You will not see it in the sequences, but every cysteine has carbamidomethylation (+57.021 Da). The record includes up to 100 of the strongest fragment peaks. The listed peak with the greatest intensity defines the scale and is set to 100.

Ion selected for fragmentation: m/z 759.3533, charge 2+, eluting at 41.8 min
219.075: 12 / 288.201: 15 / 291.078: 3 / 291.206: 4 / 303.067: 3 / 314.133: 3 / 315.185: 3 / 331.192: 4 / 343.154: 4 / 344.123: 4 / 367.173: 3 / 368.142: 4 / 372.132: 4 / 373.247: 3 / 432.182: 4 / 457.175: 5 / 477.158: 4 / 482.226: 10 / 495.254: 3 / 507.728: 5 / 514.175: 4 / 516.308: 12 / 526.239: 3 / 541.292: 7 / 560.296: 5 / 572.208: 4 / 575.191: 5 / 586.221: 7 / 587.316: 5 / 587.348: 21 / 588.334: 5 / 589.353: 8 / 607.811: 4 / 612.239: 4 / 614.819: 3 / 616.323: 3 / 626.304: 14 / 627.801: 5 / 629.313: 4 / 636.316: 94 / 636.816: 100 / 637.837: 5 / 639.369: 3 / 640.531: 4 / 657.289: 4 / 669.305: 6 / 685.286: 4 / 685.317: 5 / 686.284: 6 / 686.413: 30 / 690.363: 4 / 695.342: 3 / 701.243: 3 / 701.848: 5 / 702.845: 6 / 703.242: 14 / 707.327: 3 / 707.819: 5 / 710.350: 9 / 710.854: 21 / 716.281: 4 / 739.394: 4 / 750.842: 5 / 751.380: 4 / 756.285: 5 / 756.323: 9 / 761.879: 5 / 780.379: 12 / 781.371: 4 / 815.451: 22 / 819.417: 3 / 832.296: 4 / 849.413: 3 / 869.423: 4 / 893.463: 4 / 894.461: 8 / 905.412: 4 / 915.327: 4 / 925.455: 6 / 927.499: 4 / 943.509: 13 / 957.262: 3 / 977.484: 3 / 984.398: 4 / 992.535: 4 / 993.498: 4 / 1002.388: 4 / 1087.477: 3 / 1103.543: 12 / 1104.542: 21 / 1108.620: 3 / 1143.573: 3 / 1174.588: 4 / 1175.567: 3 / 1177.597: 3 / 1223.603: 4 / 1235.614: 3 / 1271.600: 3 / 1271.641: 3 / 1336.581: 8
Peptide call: DMPACQEVALDIR
Probability correct: 0.99
Modifications: only the fixed ones | Chemical formula: C62H104N18O22S2 | Error: -6.2 ppm | Explained intensity: 50% | Bond coverage: 10 of 12 | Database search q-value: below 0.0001 | Residues the ladder does not order: L10-D11, I12-R13
Annotated peaks:
288.201: y2
516.308: y4
587.348: y5
686.413: y6
815.451: y7
943.509: y8
1103.543: y9
1174.588: y10
1271.641: y11
636.316: y11²⁺
701.848: y12²⁺
344.123: b3
575.191: b5
703.242: b6
832.296: b7
1002.388: b9
627.801: y11-NH3²⁺
984.398: b9-H2O
219.075: a2
750.842: prec-NH3²⁺
586.221: internal PACQE
636.816: y11²⁺+i

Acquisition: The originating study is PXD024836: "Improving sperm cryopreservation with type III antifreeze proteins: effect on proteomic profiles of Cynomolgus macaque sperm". Conditions of this sample: organism: Macaca fascicularis; material: sperm. The digest was prepared with trypsin. Spectrometer: timsTOF Pro.